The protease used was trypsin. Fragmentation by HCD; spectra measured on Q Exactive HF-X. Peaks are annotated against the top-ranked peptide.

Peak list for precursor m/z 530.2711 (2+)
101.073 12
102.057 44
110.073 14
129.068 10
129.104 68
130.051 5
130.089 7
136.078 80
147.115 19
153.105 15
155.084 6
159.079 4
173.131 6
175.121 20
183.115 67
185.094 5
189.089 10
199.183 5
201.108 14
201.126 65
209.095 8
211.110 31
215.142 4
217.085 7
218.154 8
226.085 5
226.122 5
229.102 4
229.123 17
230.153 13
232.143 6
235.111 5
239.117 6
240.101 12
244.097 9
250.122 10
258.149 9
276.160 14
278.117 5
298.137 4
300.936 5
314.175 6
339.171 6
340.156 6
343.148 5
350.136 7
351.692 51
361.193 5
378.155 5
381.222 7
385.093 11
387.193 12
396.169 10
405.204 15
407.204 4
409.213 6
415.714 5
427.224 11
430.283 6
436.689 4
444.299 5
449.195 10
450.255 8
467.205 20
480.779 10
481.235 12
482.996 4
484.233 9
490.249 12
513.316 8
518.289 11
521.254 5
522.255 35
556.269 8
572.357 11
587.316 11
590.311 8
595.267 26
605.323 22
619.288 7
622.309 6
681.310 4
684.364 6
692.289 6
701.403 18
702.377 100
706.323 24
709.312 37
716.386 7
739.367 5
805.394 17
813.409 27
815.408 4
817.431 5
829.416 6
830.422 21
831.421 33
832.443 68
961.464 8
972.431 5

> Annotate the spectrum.
102.06 a1; 129.10 y1-18; 130.09 y1-17; 147.12 y1; 201.13 a2; 211.11 b2-18; 229.12 b2; 258.15 y2-18; 276.16 y2; 340.16 b3-18; 351.69 y6^2; 387.19 y3-18; 405.20 y3; 427.22 int(EPSL); 518.29 y4; 556.27 int(PSLEE); 587.32 y5-18; 605.32 y5; 684.36 y6-18; 702.38 y6; 813.41 y7-18; 831.42 y7

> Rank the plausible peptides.
EVEPSLEEK, probability 99%
Apparently also in the isolation window: QQVSEWER, 2+, precursor 531.26. Ions: 175.12 y1; 490.25 y3; 619.29 y4; 706.32 y5; 805.39 y6